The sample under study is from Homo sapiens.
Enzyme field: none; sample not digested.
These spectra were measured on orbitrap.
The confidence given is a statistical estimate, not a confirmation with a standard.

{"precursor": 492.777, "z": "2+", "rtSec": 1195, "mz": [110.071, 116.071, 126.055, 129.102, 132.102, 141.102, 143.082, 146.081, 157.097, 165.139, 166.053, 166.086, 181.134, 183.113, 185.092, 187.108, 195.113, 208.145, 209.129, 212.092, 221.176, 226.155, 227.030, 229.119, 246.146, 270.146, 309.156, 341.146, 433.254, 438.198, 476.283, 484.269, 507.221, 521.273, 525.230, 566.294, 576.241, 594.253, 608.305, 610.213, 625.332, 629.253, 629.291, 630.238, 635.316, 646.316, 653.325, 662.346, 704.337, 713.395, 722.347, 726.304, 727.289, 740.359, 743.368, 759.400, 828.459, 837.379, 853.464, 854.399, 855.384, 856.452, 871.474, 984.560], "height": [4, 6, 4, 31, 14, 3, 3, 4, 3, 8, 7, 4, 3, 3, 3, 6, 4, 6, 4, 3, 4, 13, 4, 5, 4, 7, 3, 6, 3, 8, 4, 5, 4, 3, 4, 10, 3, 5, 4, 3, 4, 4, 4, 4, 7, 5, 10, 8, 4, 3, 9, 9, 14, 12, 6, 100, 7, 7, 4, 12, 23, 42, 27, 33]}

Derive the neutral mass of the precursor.
983.539 Da, the result of (m/z minus 1.00728) times 2.

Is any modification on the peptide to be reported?
Negative.

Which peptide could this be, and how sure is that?
KPPADRTSL (0.99)

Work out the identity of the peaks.
- 132.10: y1
- 208.15: b2-H2O
- 209.13: b2-NH3
- 226.16: b2
- 476.28: y4
- 484.27: precursor-NH3++
- 662.35: y6
- 759.40: y7
- 856.45: y8
Probably mixed in: KPPGGESSNL, 2+, precursor 493.25. Ions: y2 246.15, b6 566.29, b7 653.33, b8 740.36, b9 854.40